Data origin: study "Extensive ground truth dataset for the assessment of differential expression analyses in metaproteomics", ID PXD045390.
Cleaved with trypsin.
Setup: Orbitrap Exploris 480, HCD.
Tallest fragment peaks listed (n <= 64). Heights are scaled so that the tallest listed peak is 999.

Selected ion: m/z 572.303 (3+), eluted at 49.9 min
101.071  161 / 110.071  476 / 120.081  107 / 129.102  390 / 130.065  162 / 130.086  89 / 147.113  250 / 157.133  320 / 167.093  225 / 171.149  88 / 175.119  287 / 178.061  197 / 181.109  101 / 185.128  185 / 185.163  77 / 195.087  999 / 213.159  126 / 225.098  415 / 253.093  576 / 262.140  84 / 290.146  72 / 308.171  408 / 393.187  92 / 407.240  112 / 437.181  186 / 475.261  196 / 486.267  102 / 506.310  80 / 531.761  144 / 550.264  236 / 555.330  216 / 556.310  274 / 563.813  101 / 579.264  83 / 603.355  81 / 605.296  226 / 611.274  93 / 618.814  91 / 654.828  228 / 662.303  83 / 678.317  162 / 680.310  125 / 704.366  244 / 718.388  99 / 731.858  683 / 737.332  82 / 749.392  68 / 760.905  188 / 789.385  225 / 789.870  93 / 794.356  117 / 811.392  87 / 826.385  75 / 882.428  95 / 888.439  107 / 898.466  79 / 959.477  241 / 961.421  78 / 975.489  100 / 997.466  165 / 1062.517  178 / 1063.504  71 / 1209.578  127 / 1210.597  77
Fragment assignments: y1 = 175.119, y5 = 475.261, y6 = 603.355, y7 = 718.388, y10 = 975.489, y11 = 1062.517, y11 2+ = 531.761, y12 = 1209.578, y12 2+ = 605.296, y13 2+ = 654.828, y14 2+ = 704.366, y15 2+ = 760.905, b2 = 195.087, b3 = 308.171, b4 = 407.240, b5 = 506.310, a2 = 167.093, Imm-H = 110.071, Imm-F = 120.081
Matches:
1. GHLVVFSGEADKTGAAR (0.99)
Mods: none | Chemical formula: C74H119N23O24 | Intensity explained: 38% | Bonds covered: 10 of 16 | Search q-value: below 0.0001 | Residues whose order the peaks leave open: G1-H2, G8-A10, T13-A16
Likely interfering peptide: SHPAWTGGNQQLM(+15.99)DR/3 at m/z 571.93, with b2 = 225.098, y2 = 290.146, b4 = 393.187, y3 = 437.181, y4 = 550.264, b5 = 579.264, b6 = 680.310, b7 = 737.332, b8 = 794.356